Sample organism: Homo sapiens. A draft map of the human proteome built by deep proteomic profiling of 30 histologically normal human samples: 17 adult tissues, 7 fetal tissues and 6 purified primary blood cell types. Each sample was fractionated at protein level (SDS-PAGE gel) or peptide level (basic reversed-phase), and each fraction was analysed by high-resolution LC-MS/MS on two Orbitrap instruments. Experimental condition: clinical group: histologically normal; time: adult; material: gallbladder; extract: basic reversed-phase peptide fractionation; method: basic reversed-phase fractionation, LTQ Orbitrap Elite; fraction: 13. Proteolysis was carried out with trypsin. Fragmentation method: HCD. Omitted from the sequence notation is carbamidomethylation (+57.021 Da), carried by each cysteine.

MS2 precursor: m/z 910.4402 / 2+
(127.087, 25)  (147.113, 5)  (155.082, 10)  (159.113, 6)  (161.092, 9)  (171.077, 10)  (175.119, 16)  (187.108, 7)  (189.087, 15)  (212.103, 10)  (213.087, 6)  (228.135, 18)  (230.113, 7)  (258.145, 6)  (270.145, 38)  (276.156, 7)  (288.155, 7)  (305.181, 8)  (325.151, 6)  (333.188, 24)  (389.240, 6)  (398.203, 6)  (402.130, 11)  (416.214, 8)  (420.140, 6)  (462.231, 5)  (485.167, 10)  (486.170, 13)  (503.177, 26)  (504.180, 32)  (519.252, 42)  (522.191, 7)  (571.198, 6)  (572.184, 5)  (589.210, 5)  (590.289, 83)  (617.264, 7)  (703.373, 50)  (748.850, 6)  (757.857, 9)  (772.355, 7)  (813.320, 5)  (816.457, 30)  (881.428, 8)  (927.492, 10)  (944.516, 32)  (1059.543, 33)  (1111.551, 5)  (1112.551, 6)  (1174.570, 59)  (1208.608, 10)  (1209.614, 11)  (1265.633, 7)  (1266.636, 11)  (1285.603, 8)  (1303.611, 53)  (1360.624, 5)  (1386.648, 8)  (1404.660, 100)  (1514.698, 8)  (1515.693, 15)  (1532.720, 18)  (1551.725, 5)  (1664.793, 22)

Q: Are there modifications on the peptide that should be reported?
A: Yes, as follows: deamidation on Q14.

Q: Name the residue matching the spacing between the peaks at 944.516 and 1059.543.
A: The difference is 115.027, which corresponds to aspartate (D), residue mass 115.027.

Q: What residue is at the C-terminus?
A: R, that is, arginine.

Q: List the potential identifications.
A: TSVQTEDDQLIAGQ[Deamidated]SAR, probability 0.99

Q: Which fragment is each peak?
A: 175.12 y1, 333.19 y3, 462.23 y4, 519.25 y5, 590.29 y6, 703.37 y7, 816.46 y8, 944.52 y9, 1059.54 y10, 1174.57 y11, 1303.61 y12, 1404.66 y13, 1532.72 y14, 189.09 b2, 288.16 b3, 416.21 b4, 927.49 y9-17, 1285.60 y12-18, 1386.65 y13-18, 1514.70 y14-18, 1515.69 y14-17, 757.86 y14-18^2, 171.08 b2-18, 270.15 b3-18, 398.20 b4-18, 161.09 a2, 159.11 internal-SV-28, 187.11 internal-SV, 212.10 internal-QT-18, 228.14 internal-VQ, 230.11 internal-QT

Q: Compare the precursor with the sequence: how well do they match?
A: Calculated m/z 910.4371 implies an error of +3.5 ppm.